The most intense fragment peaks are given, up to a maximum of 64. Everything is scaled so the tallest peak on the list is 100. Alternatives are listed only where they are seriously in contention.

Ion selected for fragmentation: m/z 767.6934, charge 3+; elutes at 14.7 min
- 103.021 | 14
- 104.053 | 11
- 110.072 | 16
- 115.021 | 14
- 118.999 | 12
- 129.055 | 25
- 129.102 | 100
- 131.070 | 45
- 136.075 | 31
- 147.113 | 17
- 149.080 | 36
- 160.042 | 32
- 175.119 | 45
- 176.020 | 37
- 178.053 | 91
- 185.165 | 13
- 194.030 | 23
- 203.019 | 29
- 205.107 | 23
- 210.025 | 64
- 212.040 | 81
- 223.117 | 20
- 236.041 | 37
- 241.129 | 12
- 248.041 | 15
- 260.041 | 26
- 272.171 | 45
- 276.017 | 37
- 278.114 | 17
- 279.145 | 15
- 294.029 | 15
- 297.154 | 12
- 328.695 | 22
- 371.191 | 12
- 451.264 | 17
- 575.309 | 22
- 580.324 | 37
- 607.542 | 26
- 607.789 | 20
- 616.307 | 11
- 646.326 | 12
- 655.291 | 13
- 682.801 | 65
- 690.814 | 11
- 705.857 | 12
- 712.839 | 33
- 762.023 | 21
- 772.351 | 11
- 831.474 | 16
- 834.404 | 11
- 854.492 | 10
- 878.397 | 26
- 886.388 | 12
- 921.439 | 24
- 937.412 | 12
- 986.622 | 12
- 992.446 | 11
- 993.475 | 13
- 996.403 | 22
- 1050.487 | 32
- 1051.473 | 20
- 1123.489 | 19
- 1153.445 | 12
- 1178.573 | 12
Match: RTPSSGMSSTMKESAFQSEPR (90%)
Modifications: none
Chemical formula: C93H153N29O35S2
Calculated mass: 2300.0525 Da
Precursor error: +2.5 ppm
Intensity explained: 18%
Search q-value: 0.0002
Taxon: Mus musculus
Stretches of unproven order: R1-T10, A15-F16, Q17-E19
Ions assigned: {"y1": 175.119, "y2": 272.171, "y5": 616.307, "y7": 834.404, "y8": 921.439, "y9": 1050.487, "y10": 1178.573, "b10": 992.446, "b11": 1123.489, "b13++": 690.814, "y16-NH3++": 878.397, "b2-NH3": 241.129, "prec-NH3+++": 762.023, "immonium M": 104.053}

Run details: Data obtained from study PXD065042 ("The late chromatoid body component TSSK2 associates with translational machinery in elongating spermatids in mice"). The sample analysed here came from Mus musculus. Testis lysate in 1% Triton X-100; co-IP with anti-TSSK2 or mouse IgG on Protein G Dynabeads; on-bead digestion; nano-LC C18 40 min gradient; Q Exactive HF DDA top-10 HCD; Mascot/Proteome Discoverer search. Experimental condition: strain: C57BL/6; material: testis lysate; treatment: anti-TSSK2 immunoprecipitation; extract: co-immunoprecipitation on Protein G beads. The protease here was trypsin. Instrument: Q Exactive HF (fragmentation by HCD).